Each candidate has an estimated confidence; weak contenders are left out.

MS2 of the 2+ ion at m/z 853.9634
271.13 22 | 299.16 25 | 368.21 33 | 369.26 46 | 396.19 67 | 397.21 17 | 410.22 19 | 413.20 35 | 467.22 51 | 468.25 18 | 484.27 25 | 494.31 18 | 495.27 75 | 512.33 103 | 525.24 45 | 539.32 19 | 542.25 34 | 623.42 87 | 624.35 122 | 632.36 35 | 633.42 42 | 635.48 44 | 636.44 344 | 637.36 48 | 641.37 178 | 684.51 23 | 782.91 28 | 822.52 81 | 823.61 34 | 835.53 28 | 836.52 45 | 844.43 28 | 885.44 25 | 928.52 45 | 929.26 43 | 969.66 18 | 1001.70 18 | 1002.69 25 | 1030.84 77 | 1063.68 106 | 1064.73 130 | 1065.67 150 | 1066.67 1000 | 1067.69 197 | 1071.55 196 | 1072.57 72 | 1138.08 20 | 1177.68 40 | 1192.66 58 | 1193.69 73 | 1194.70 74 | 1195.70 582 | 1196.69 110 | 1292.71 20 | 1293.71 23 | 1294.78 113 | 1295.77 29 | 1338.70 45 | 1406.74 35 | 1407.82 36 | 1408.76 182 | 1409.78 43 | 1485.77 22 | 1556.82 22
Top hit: AAGVNVEPFWPGLFAK[Label:2H(4)] (99%)
Chemical formula: C83H115[2H]4N19O20
Share of listed intensity explained: 74%
Cleavages seen: 11 of 15
Residues whose order the peaks leave open: G3-V4, P8-F9, G12-L13
Identified fragments:
m/z 369.26: y3
m/z 539.32: y5
m/z 636.44: y6
m/z 822.52: y7
m/z 1066.67: y9
m/z 1195.70: y10
m/z 1294.78: y11
m/z 1408.76: y12
m/z 782.91: y14^2
m/z 299.16: b4
m/z 413.20: b5
m/z 512.33: b6
m/z 641.37: b7
m/z 885.44: b9
m/z 1071.55: b10
m/z 1338.70: b13
m/z 1485.77: b14
m/z 1556.82: b15
m/z 1177.68: y10-H2O
m/z 396.19: b5-NH3
m/z 494.31: b6-H2O
m/z 495.27: b6-NH3
m/z 623.42: b7-H2O
m/z 624.35: b7-NH3
m/z 271.13: a4
m/z 484.27: a6
m/z 397.21: b5-NH3 13C
m/z 637.36: y6 13C
m/z 823.61: y7 13C
m/z 1067.69: y9 13C
m/z 1072.57: b10 13C
m/z 1196.69: y10 13C
m/z 1295.77: y11 13C
m/z 1409.78: y12 13C

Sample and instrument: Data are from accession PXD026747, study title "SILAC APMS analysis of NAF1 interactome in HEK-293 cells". Taxon: Homo sapiens. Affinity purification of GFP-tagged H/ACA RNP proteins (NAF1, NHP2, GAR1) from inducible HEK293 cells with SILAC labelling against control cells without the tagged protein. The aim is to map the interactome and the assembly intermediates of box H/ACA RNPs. Conditions of this sample: strain: Flp-In T-REx 293; material: cells; time: 3 h induction. Proteins were proteolysed with trypsin. The spectra were recorded on LTQ Orbitrap Elite. Fragment masses are of low resolution, good to about 0.5 m/z.